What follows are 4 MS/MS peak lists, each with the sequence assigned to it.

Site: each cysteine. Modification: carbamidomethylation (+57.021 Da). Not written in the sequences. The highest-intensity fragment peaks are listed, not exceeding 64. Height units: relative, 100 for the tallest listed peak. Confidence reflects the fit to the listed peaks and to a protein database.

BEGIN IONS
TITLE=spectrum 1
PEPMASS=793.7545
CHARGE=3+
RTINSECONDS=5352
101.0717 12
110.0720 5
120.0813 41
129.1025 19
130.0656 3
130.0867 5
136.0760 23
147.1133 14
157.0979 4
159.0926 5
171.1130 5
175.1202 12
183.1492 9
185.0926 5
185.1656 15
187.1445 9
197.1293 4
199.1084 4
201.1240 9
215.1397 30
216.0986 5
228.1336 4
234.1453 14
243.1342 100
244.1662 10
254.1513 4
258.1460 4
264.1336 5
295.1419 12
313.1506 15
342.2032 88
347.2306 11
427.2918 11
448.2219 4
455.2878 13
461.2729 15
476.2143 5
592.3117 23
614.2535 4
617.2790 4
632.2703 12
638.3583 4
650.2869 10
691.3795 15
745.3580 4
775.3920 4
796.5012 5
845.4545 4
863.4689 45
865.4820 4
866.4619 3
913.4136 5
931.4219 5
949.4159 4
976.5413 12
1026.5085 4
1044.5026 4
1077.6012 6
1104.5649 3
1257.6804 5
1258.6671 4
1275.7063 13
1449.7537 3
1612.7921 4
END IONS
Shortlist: {"LEVIPSQYSSPTTIATVMNLSK": 0.99}
Fragment annotation:
* 243.1342 = b2
* 342.2032 = b3
* 863.4689 = y8
* 215.1397 = a2
* 592.3117 = y5
* 136.0760 = immonium Y
* 129.1025 = y1-H2O
* 691.3795 = y6
* 461.2729 = y4
* 313.1506 = int(PSQ)
* 234.1453 = y2
* 147.1133 = y1
* 1275.7063 = y12
* 455.2878 = b4
* 976.5413 = y9
* 295.1419 = int(PSQ-H2O)
* 101.0717 = immonium Q
* 427.2918 = a4
* 347.2306 = y3
* 201.1240 = int(TV)
* 1077.6012 = y10
* 476.2143 = int(PSQY)
* 130.0867 = y1-NH3
* 171.1130 = int(PT-CO)
* 1257.6804 = y12-H2O
* 216.0986 = int(SQ)
* 185.0926 = int(PS)
* 228.1336 = int(NL)
* 1258.6671 = y12-NH3
* 199.1084 = int(PT)
* 157.0979 = int(PS-CO)
* 845.4545 = y8-H2O
* 638.3583 = y12^2
* 1104.5649 = b10
* 1449.7537 = y14

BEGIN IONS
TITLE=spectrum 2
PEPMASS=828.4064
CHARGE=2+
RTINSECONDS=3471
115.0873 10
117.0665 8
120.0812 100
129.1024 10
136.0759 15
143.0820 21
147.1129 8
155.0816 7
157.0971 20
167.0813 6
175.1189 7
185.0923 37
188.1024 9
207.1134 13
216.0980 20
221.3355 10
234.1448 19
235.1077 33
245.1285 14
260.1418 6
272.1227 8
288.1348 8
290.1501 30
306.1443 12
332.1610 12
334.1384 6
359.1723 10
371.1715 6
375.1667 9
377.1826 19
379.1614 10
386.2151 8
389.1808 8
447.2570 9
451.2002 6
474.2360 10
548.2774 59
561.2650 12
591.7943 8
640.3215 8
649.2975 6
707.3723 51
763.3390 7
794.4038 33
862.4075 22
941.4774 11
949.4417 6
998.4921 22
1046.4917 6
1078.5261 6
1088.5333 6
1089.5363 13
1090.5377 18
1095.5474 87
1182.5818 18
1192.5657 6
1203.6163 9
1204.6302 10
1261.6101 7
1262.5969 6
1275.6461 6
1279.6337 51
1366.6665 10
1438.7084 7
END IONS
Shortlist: {"AAFSPSPGFSPYNVSK": 0.99}
Fragment annotation:
* 120.0812 = immonium F
* 1095.5474 = y10
* 548.2774 = y10^2
* 1279.6337 = y12
* 707.3723 = y6
* 185.0923 = int(SP)
* 794.4038 = y7
* 235.1077 = int(FS)
* 290.1501 = b3
* 862.4075 = b9
* 998.4921 = y9
* 143.0820 = b2
* 157.0971 = int(SP-CO)
* 377.1826 = b4
* 234.1448 = y2
* 1182.5818 = y11
* 136.0759 = immonium Y
* 207.1134 = int(FS-CO)
* 332.1610 = int(FSP)
* 306.1443 = int(AFS)
* 561.2650 = b6
* 941.4774 = y8
* 1366.6665 = y13
* 474.2360 = b5
* 359.1723 = b4-H2O
* 115.0873 = a2
* 129.1024 = y1-H2O
* 375.1667 = int(PYN)
* 447.2570 = y4
* 389.1808 = int(SPGF)
* 147.1129 = y1
* 640.3215 = y12^2
* 272.1227 = int(SPS)
* 591.7943 = y11^2
* 288.1348 = int(AFS-H2O)
* 155.0816 = int(PG)
* 167.0813 = int(SP-H2O)
* 949.4417 = b10
* 1078.5261 = y10-NH3
* 1046.4917 = b11
* 1262.5969 = y12-NH3
* 649.2975 = int(PGFSPY)

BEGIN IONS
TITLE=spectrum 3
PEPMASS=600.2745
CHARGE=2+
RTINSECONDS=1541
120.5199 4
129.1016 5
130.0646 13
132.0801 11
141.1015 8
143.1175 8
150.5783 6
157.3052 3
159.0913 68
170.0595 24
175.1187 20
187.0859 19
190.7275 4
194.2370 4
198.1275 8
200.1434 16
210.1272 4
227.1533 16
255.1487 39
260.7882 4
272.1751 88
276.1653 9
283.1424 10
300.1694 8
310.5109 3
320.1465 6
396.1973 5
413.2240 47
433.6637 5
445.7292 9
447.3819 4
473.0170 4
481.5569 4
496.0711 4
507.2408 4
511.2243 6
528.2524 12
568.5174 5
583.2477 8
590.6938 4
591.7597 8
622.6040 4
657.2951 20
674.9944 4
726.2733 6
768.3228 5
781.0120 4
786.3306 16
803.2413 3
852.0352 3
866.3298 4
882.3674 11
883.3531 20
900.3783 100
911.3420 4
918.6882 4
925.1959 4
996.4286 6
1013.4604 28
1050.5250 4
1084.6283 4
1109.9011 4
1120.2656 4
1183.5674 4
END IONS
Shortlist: {"WINEEDHTR": 0.99}
Fragment annotation:
* 900.3783 = y7
* 272.1751 = a2
* 159.0913 = immonium W
* 413.2240 = y3
* 1013.4604 = y8
* 657.2951 = y5
* 883.3531 = y7-NH3
* 175.1187 = y1
* 786.3306 = y6
* 528.2524 = y4
* 882.3674 = y7-H2O
* 276.1653 = y2
* 591.7597 = parent-NH3^2
* 300.1694 = b2
* 511.2243 = y4-NH3
* 996.4286 = y8-NH3
* 320.1465 = y5-H2O^2
* 396.1973 = b3-H2O
* 768.3228 = y6-H2O

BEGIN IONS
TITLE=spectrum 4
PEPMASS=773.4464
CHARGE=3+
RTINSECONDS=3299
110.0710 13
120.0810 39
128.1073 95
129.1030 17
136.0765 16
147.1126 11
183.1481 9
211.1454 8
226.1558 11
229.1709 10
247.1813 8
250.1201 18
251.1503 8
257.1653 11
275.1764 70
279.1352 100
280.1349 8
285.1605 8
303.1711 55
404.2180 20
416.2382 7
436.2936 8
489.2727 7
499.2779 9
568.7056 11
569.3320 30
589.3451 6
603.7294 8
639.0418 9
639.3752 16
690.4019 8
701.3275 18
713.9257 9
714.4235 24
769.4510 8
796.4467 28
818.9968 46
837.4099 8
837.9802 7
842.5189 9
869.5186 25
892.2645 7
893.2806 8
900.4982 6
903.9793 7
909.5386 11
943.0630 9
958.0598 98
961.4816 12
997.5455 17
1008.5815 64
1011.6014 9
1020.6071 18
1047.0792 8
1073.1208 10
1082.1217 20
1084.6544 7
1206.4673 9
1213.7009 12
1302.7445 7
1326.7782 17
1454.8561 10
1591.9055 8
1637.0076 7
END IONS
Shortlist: {"(+42.01)-IFTPLLHQIELEKPKPIPY": 0.99}
Fragment annotation:
* 279.1352 = y2
* 958.0598 = y16^2
* 128.1073 = a1
* 275.1764 = a2
* 1008.5815 = y17^2
* 303.1711 = b2
* 120.0810 = immonium F
* 796.4467 = y13^2
* 714.4235 = y6
* 404.2180 = b3
* 1082.1217 = y18^2
* 1020.6071 = b17^2
* 1326.7782 = y11
* 136.0765 = immonium Y
* 639.3752 = y16^3 13C
* 110.0710 = immonium H
* 1213.7009 = y10
* 909.5386 = y15^2
* 226.1558 = int(KP)
* 1454.8561 = y12
* 1073.1208 = y18-H2O^2
* 1011.6014 = b17-H2O^2
* 842.5189 = y7
* 639.0418 = y16^3
* 285.1605 = b2-H2O
* 1591.9055 = y13
* 436.2936 = int(PKPI)
* 211.1454 = int(PL)
* 251.1503 = int(LH)
* 489.2727 = y4
* 1084.6544 = y9
* 589.3451 = int(PLLHQ)

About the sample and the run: Sample organism: Homo sapiens. The experiment used HCD for fragmentation.